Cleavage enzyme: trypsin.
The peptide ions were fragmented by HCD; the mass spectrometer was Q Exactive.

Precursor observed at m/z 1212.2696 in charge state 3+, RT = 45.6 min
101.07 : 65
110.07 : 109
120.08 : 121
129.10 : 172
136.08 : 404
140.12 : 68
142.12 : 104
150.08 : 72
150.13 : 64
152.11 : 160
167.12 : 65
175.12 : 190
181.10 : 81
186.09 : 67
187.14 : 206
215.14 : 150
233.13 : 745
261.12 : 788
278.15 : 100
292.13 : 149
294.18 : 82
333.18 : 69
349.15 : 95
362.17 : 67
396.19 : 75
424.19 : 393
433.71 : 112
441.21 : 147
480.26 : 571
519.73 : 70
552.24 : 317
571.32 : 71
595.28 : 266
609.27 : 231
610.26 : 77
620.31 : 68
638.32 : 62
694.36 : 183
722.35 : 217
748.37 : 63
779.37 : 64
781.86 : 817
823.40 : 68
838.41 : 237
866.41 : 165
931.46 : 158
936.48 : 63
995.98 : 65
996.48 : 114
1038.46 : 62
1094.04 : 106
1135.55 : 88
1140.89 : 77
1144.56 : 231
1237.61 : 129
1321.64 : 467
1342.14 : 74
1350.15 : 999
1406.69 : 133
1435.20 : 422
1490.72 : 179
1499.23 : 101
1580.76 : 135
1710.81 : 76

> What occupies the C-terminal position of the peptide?
Arginine [R].

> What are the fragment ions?
Q immonium = 101.07, Y immonium = 136.08, y1 = 175.12, internal-QG = 186.09, a2 = 187.14, b2 = 215.14, internal-PY-CO = 233.13, internal-PY = 261.12, internal-YQ = 292.13, b3-H2O = 294.18, internal-YQG = 349.15, internal-TPY = 362.17, internal-PYY = 424.19, y7++ = 433.71, y4 = 480.26, y9++ = 519.73, internal-PYYQ = 552.24, y5 = 595.28, internal-PYYQG = 609.27, b5-H2O = 620.31, b5 = 638.32, internal-PYYQGI = 722.35, b6-H2O = 748.37, y15++ = 781.86, b7 = 823.40, y16++ = 838.41, y7 = 866.41, y18++ = 931.46, b8 = 936.48, y19++ = 995.98, y19++ isotope = 996.48, y9 = 1038.46, y20++ = 1094.04, y21-H2O++ = 1135.55, y31+++ = 1140.89, y21++ = 1144.56, y22++ = 1237.61, y24++ = 1321.64, y25++ = 1350.15, y26++ = 1406.69, y27++ = 1435.20, y28-NH3++ = 1490.72, y28++ = 1499.23, y29++ = 1580.76, y31++ = 1710.81

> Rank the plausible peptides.
LTPYYQGIGPAWTK[Crotonyl]ESVLPGGAIEGDRDDYAAR (confidence 99%)